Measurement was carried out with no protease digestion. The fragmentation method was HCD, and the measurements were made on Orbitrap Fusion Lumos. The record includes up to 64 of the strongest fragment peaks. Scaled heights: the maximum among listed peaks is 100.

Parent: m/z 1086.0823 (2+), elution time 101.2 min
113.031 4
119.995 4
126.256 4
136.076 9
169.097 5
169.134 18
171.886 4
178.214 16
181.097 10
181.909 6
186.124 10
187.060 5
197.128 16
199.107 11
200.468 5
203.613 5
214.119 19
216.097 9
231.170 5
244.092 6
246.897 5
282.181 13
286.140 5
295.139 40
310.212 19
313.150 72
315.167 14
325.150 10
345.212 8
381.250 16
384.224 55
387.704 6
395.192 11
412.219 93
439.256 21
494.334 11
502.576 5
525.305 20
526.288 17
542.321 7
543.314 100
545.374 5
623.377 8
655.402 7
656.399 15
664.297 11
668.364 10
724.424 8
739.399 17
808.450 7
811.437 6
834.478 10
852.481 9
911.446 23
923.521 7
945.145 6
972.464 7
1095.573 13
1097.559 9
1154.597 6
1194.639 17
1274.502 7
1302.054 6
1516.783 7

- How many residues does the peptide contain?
  21 residues.

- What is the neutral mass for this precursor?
  Take the m/z, subtract 1.00728, multiply what remains by 2, and you get 2170.150 Da.

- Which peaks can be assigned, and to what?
  231.17 -> y2 +VI | 345.21 -> y3 +N | 543.31 -> y5 +PT | 656.40 -> y6 +I | 282.18 -> b3 +ALP | 381.25 -> b4 +V | 494.33 -> b5 +I | 623.38 -> b6 +E | 724.42 -> b7 +T | 852.48 -> b8 +Q | 923.52 -> b9 +A | 1095.57 -> b11 +GD | 1194.64 -> b12 +V | 525.31 -> y5-H2O | 526.29 -> y5-NH3 | 834.48 -> b8-H2O | 244.09 -> internal-AGD | 295.14 -> internal-PTN-H2O | 310.21 -> internal-LPV | 313.15 -> internal-PTN | 315.17 -> internal-TNV | 412.22 -> internal-PTNV | 439.26 -> internal-PVIE | 668.36 -> internal-PVIETQ | 136.08 -> Imm-Y

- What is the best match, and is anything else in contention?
  ALPVIETQAGDVSAYIPTNVI, very high, 99%

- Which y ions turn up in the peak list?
  y2, y3, y5 and y6.

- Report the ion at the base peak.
  The peak at m/z 543.314 comes from y5, that is, the last 5 residues (PTNVI), charge 1+.